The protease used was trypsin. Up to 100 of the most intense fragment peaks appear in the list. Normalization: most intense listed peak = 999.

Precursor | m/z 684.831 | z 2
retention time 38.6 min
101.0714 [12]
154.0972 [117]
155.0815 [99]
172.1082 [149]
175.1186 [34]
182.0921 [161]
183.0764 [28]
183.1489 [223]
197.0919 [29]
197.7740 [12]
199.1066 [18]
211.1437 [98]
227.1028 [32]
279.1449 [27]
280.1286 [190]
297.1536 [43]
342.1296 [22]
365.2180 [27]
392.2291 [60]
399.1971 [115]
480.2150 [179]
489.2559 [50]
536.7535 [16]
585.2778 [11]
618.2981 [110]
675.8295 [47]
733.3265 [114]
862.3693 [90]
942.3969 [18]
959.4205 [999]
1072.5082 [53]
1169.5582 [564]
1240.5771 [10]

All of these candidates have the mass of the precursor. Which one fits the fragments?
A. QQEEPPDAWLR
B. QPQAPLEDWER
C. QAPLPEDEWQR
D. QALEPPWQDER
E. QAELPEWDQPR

Chosen: C (QAPLPEDEWQR).

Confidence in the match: 99%
Marked peaks: {"a1": 101.0714, "a2": 172.1082, "y1": 175.1186, "b2-H2O": 182.0921, "b2-NH3": 183.0764, "int PL-CO": 183.1489, "int PE-CO": 199.1066, "int PL": 211.1437, "int PE": 227.1028, "b3-H2O": 279.1449, "b3-NH3": 280.1286, "b3": 297.1536, "int PED": 342.1296, "b4-H2O": 392.2291, "y7 2+": 480.2150, "y3": 489.2559, "y8 2+": 536.7535, "y9 2+": 585.2778, "y4": 618.2981, "precursor-H2O 2+": 675.8295, "y5": 733.3265, "y6": 862.3693, "y7-NH3": 942.3969, "y7": 959.4205, "y8": 1072.5082, "y9": 1169.5582, "y10": 1240.5771}